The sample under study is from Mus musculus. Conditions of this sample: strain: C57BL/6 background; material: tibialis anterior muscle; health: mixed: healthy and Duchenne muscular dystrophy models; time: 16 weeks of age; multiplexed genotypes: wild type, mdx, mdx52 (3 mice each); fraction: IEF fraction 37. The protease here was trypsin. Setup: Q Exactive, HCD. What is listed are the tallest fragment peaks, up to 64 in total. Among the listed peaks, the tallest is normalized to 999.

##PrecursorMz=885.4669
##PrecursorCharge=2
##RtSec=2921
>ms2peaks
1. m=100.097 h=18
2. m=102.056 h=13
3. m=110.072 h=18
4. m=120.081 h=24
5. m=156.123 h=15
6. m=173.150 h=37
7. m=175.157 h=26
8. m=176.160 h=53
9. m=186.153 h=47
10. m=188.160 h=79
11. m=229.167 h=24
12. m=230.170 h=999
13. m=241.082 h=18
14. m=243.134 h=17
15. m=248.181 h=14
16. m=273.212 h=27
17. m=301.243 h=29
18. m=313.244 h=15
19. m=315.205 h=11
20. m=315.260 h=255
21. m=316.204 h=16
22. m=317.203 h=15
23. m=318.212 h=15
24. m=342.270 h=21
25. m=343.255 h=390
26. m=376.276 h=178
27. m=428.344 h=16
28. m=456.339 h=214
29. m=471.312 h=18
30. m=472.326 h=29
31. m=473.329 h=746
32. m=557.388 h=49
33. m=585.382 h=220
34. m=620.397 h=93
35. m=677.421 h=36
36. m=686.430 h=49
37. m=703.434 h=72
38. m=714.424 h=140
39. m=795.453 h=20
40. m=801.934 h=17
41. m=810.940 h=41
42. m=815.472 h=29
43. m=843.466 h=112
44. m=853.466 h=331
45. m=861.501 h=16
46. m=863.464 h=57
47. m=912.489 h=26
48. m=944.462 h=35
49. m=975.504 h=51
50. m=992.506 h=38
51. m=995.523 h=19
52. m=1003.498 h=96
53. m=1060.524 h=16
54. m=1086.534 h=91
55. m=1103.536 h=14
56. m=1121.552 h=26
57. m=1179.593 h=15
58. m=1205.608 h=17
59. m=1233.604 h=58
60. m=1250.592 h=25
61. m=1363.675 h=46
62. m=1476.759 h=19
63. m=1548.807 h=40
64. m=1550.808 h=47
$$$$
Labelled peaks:
y1: 376.276
y2: 473.329
y3: 620.397
b1: 343.255
b2: 456.339
b3: 585.382
b4: 714.424
b5: 843.466
b6: 1003.498
y4-CH4SO: 703.434
y5-CH4SO: 863.464
y6-CH4SO: 992.506
y7-CH4SO: 1121.552
y8-CH4SO: 1250.592
y9-CH4SO: 1363.675
b7-CH4SO: 1086.534
b8-CH4SO: 1233.604
a1: 315.260
a2: 428.344
a3: 557.388
a4: 686.430
a5: 815.472
a6: 975.504
precursor-CH4SO^2: 853.466
internal-LE: 243.134
imm E: 102.056
imm F: 120.081
intact tag: 230.170
Peptide: (+229.16)-ILEEEC(+57.02)M(+15.99)FPK(+229.16) - 99%
Mods: a TMT 6/10/11-plex tag on the N-terminus, carbamidomethylation on C6, oxidation on M7 and a TMT 6/10/11-plex tag on K10
Formula: C73[13C]8H130N14[15N]2O23S2
Calculated mass: 1768.9145 Da
Precursor mass error: +2.7 ppm
Explained intensity: 83%
Cleavages seen: 9 of 9
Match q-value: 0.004
Neutral mass: 1768.919 Da
Cleavage: one end was not made by the enzyme